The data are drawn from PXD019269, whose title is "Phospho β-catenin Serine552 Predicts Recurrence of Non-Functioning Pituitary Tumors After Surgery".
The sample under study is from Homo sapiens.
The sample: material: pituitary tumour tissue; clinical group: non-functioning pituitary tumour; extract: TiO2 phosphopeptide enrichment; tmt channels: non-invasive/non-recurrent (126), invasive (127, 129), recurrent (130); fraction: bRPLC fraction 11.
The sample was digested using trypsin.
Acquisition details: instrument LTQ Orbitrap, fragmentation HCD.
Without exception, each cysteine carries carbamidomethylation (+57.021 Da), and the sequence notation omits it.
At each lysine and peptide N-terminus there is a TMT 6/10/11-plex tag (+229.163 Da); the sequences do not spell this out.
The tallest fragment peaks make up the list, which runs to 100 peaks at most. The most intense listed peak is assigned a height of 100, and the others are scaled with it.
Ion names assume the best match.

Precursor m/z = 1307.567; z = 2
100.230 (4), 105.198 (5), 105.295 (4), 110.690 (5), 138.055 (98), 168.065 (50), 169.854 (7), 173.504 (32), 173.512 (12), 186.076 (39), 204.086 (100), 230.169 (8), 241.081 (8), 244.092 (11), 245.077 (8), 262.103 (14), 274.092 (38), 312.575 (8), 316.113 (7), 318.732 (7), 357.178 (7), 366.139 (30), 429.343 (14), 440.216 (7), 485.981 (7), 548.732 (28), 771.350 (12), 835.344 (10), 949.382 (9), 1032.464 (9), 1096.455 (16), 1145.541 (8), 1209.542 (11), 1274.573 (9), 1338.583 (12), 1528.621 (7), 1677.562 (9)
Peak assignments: intact tag 230.17 | y2-18 244.09 | y2-17 245.08 | y2 262.10 | y3-18 357.18 | b5-64 771.35 | b5 835.34 | b6 949.38 | b7-64 1032.46 | b7 1096.46 | b8-64 1145.54 | b8 1209.54 | b9 1338.58
Putative IDs: {"DNM[+15.9949]NDNFLEGEEENELTLNE": "90%"}
PTMs: oxidation on M3 | Formula: C104[13C]4H165N26[15N]O46S | Theoretical neutral mass: 2613.1227 Da | Matched intensity: 20% | Bonds covered: 6 of 19 | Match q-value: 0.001 | Protein: Secretogranin-1 (CHGB, P05060) | Location: 540-559 | Taxon: Homo sapiens | Precursor neutral mass: 2613.119 Da | Peptide ends: one end was not made by the enzyme | Order taken from the database: D1-D5, G10-L18, N19-E20